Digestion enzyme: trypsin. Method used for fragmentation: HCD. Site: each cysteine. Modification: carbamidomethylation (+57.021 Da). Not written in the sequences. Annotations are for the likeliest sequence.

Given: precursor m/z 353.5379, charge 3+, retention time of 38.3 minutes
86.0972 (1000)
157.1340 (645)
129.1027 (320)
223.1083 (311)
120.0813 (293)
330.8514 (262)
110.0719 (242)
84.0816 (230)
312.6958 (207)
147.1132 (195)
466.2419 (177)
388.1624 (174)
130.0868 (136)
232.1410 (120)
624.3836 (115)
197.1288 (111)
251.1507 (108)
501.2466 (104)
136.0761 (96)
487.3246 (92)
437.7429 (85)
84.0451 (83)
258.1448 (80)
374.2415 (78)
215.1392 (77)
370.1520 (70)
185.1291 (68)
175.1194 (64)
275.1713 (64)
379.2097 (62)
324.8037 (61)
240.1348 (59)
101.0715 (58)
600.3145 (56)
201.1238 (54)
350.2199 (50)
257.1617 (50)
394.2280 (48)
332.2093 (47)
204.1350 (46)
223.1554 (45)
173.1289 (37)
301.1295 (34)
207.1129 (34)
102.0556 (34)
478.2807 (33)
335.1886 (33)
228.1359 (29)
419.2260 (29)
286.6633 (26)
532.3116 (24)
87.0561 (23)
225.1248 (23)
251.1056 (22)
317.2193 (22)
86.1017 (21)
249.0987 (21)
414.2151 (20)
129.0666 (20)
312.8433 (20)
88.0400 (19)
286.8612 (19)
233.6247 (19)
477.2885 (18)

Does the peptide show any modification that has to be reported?
Negative.

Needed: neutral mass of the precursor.
That works out to 1057.592 Da: (m/z − 1.00728) × 3.

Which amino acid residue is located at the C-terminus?
Lysine, i.e. K.

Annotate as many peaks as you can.
ion	m/z
imm L/I	86.0972
a2	157.1340
y1-H2O	129.1027
internal SY-CO	223.1083
imm H	110.0719
imm K-NH3	84.0816
y5 2+	312.6958
y1	147.1132
internal SYH	388.1624
y1-NH3	130.0868
y5	624.3836
internal HL	251.1507
internal ISYH	501.2466
imm Y	136.0761
y4	487.3246
y7 2+	437.7429
imm Q-NH3	84.0451
y2-NH3	258.1448
y3	374.2415
internal SYH-H2O	370.1520
b2	185.1291
y2	275.1713
imm Q	101.0715
internal IS	201.1238
internal HLV	350.2199
y2-H2O	257.1617
y6 2+	394.2280
internal HL-CO	223.1554
internal IS-CO	173.1289
internal YH	301.1295
internal HLVQ	478.2807
internal VQ	228.1359
internal SY	251.1056
internal YHL	414.2151

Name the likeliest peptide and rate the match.
AISYHLVQK, 0.99

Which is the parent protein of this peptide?
FAST kinase domain-containing protein 4 (TBRG4, Q969Z0), residues 278 to 286.

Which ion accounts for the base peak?
That peak, m/z 86.0972, is imm L/I: the immonium ion of leucine or isoleucine.